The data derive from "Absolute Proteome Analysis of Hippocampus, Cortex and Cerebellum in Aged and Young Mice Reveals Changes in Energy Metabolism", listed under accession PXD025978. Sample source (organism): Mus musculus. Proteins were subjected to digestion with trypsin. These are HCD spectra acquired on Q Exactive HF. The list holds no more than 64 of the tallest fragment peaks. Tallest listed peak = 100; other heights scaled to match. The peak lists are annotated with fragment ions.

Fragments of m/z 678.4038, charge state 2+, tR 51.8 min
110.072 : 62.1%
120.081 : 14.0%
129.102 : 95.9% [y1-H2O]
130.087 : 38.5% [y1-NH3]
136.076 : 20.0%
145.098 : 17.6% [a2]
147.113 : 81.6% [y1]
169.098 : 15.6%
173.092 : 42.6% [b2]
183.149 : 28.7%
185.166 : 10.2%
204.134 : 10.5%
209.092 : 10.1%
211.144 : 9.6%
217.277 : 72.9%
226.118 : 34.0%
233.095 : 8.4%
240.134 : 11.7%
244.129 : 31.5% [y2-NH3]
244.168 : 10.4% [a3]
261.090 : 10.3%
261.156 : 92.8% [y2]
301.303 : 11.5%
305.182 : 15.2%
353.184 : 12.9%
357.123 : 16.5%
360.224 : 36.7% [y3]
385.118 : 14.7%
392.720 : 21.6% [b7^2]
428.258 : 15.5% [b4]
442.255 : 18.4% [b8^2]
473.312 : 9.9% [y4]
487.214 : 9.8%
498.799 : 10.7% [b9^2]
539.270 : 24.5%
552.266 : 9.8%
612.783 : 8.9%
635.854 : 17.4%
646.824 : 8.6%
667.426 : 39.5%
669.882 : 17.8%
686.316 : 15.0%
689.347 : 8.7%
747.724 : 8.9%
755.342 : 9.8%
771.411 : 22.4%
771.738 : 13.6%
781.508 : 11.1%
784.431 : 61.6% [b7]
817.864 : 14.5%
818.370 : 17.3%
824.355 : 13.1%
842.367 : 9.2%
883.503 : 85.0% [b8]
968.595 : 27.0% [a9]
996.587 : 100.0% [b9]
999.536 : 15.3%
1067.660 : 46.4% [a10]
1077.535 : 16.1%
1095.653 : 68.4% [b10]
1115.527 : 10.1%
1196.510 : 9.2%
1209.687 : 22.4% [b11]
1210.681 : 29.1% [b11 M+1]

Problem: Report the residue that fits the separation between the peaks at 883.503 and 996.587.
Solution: The interval measures 113.084 and matches leucine or isoleucine (L/I), residue mass 113.084.

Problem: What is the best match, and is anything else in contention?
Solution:
1. TAVRLNEVIVNK [99%]

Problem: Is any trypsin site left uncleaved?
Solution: 1 left uncut: after R4.